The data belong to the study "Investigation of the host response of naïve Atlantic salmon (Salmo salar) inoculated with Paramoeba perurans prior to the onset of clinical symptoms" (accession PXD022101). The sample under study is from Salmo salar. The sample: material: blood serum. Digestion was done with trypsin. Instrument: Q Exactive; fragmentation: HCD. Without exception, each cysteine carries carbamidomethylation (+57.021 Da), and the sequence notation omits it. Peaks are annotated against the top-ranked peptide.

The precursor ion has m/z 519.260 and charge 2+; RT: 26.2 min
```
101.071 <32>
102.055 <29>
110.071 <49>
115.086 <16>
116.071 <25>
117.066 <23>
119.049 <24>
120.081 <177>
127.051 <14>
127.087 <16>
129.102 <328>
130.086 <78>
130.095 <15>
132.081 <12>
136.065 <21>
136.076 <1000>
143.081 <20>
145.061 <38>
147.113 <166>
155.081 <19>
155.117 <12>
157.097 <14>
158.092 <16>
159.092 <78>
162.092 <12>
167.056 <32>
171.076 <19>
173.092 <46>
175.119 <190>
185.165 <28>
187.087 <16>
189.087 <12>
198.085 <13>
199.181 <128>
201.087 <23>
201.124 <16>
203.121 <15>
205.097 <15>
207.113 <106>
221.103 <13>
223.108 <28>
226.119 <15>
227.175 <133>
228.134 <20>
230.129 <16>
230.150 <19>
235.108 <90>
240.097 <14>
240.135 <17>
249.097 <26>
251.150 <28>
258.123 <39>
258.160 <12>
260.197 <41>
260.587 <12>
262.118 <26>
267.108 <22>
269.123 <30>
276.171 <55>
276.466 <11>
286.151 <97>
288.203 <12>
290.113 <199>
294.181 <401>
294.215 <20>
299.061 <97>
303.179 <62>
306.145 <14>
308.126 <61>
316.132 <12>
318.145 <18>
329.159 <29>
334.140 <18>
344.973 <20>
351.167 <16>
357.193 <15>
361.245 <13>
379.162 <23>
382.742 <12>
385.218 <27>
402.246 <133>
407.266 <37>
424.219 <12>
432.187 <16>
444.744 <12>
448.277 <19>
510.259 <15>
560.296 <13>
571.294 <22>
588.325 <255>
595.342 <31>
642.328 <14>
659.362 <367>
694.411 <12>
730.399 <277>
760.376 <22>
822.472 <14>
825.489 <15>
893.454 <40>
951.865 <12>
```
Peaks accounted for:
- 101.071: Q immonium
- 115.086: int(AA-28)
- 117.066: a2
- 127.051: b2-18
- 136.076: Y immonium
- 143.081: int(AA)
- 145.061: b2
- 158.092: y1-17
- 159.092: W immonium
- 175.119: y1
- 207.113: int(YA-28)
- 228.134: int(VQ)
- 230.129: int(AW-28)
- 235.108: int(YA)
- 258.123: int(AW)
- 286.151: y2-17
- 290.113: b3-18
- 303.179: y2
- 306.145: int(YAA)
- 308.126: b3
- 329.159: int(AAW)
- 351.167: a4
- 357.193: y6-17^2
- 379.162: b4
- 385.218: y3-17
- 402.246: y3
- 432.187: b5-18
- 510.259: p-18^2
- 571.294: y4-17
- 588.325: y4
- 659.362: y5
- 730.399: y6
- 893.454: y7
Best match: GSYAAWVQR
Estimated confidence: 99%
Modifications: none
Calculated mass: 1036.5090 Da
Matched intensity: 56%
Bond coverage: 7 of 8
Observed mass: 1036.505 Da
Termini: one end was not made by the enzyme